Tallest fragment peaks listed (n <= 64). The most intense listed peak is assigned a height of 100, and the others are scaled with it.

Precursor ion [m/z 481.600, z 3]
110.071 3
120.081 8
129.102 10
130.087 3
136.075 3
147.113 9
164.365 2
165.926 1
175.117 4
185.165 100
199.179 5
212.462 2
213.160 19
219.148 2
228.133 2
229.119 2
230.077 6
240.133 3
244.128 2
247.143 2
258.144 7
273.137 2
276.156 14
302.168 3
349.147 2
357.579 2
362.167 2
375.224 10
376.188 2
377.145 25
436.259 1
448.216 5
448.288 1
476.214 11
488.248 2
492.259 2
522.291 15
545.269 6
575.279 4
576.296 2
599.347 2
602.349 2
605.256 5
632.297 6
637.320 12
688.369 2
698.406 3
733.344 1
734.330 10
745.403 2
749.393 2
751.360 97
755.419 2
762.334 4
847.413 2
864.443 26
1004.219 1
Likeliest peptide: LIDKEVISPD[Carbamidomethyl]TR 40%
Precursor neutral mass: 1441.778 Da
Identified fragments:
110.071 3 unknown
120.081 8 unknown
129.102 10 unknown
130.087 3 unknown
136.075 3 unknown
147.113 9 unknown
164.365 2 unknown
165.926 1 unknown
175.117 4 y1
185.165 100 unknown
199.179 5 a2
212.462 2 unknown
213.160 19 unknown
219.148 2 unknown
228.133 2 unknown
229.119 2 unknown
230.077 6 unknown
240.133 3 unknown
244.128 2 unknown
247.143 2 unknown
258.144 7 unknown
273.137 2 y4^2
276.156 14 unknown
302.168 3 unknown
349.147 2 unknown
357.579 2 unknown
362.167 2 unknown
375.224 10 unknown
376.188 2 unknown
377.145 25 unknown
436.259 1 unknown
448.216 5 y3
448.288 1 unknown
476.214 11 unknown
488.248 2 unknown
492.259 2 unknown
522.291 15 unknown
545.269 6 y4
575.279 4 unknown
576.296 2 unknown
599.347 2 b5
602.349 2 unknown
605.256 5 unknown
632.297 6 y5
637.320 12 unknown
688.369 2 unknown
698.406 3 b6
733.344 1 unknown
734.330 10 unknown
745.403 2 unknown
749.393 2 unknown
751.360 97 unknown
755.419 2 unknown
762.334 4 unknown
847.413 2 unknown
864.443 26 unknown
1004.219 1 unknown

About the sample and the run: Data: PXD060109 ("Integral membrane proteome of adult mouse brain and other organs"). Taxon: Mus musculus. Sample conditions: genotype: wild type; material: bladder; extract: integral membrane fraction (carbonate-extracted); time: adult. Digestion of the proteins employed trypsin.